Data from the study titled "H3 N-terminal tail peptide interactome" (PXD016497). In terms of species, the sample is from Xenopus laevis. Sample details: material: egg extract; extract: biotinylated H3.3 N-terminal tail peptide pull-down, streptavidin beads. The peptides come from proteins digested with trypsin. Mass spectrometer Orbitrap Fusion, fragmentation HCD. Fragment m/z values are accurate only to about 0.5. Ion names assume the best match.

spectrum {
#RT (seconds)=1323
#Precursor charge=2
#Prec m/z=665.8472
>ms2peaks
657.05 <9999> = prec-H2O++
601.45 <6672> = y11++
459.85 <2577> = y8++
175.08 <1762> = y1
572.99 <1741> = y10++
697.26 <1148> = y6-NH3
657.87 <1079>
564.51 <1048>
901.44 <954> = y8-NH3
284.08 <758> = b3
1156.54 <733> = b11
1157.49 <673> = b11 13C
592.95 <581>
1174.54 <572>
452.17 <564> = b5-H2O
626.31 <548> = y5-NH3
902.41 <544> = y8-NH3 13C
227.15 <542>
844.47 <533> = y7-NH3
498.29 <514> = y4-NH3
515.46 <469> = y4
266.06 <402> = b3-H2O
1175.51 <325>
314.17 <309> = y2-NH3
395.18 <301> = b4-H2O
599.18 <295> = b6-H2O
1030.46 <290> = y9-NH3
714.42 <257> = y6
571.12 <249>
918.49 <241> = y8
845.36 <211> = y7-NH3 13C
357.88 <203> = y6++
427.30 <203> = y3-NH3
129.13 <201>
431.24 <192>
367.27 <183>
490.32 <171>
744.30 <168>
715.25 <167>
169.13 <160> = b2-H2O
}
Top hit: EGPEGFAQAIRR, probability 99%
Monoisotopic mass: 1329.6789 Da | Precursor mass error: +0.7 ppm | Share of listed intensity explained: 86% | Backbone bonds with an ion: 7 of 11 | Species: Xenopus laevis | Precursor neutral mass: 1329.680 Da